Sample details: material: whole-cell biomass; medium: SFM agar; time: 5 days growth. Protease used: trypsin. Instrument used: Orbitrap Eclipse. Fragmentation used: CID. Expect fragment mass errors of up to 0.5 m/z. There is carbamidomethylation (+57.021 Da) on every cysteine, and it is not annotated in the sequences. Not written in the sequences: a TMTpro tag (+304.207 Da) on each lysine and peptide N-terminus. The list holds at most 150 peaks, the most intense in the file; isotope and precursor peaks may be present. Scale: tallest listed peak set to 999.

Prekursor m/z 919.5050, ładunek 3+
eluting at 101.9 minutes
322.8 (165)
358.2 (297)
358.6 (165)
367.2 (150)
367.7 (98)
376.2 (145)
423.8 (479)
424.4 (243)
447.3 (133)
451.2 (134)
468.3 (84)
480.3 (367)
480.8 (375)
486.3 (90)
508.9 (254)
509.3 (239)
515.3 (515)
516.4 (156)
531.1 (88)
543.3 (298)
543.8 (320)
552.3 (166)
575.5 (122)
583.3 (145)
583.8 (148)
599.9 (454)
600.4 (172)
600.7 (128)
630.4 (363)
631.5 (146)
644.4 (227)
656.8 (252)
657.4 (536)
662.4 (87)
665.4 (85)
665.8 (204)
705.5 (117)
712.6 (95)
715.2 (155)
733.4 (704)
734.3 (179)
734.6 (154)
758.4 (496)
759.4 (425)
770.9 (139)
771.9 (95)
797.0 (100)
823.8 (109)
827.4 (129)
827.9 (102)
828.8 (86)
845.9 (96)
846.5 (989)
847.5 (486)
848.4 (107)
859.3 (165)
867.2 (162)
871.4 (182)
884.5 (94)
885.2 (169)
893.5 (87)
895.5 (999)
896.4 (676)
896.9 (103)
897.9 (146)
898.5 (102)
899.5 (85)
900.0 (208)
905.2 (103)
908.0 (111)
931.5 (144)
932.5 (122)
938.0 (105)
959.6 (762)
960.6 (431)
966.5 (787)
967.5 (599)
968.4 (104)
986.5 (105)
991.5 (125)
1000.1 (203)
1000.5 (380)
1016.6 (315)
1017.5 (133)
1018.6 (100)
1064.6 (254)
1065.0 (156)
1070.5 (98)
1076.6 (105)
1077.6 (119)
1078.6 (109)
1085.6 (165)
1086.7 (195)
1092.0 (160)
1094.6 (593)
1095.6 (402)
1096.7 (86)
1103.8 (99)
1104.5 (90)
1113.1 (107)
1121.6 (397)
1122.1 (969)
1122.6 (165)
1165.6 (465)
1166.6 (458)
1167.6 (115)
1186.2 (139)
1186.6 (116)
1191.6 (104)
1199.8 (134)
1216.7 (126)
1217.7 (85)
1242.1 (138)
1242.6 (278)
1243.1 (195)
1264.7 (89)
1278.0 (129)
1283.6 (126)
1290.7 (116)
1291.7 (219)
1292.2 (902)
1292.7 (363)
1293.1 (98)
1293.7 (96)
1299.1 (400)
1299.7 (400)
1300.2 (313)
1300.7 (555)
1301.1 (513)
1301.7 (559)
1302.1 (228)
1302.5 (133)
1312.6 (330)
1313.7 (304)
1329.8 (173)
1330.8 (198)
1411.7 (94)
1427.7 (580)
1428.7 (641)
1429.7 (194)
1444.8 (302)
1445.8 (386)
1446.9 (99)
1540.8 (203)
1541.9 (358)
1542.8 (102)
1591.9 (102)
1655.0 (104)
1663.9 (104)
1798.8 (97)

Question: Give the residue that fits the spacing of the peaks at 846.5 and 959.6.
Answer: A residue mass of 113.1, that of leucine or isoleucine (L/I), matches the observed gap of 113.1.

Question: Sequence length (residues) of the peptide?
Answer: Number of residues: 23.

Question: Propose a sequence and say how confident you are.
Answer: AAQSALLGSLLDFAQAHQDQLVR
Estimated probability: 0.99

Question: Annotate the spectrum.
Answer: y7 (895.5) | b6 (846.5) | b22²⁺ (1292.2) | y8 (966.5) | b7 (959.6) | b5 (733.4) | y7 13C (896.4) | y12 13C (1428.7) | y8 13C (967.5) | y9 (1094.6) | y12 (1427.7) | y4 (515.3) | y6 (758.4) | b6 13C (847.5) | y10 (1165.6) | b7 13C (960.6) | y9 13C (1095.6) | b19²⁺ (1121.6) | b17²⁺ (1000.5) | y5 (630.4) | y11 (1312.6) | b8 (1016.6) | y11 13C (1313.7) | b12 (1444.8) | b21²⁺ (1242.6) | b18²⁺ (1064.6) | b4-H2O (644.4) | y13 (1540.8) | y15²⁺ (871.4) | b5 13C (734.3) | b11 (1329.8) | y20²⁺ (1092.0) | y4 13C (516.4) | y5 13C (631.5) | b1 (376.2) | b16²⁺ (931.5) | y13²⁺ or y21³⁺ (770.9) | b8 13C (1017.5) | b2 (447.3) | y14²⁺ (827.4) | b10 (1216.7) | y9-NH3 (1077.6) | b13 (1591.9) | b4 (662.4) | b11²⁺ (665.4) | b10 13C (1217.7)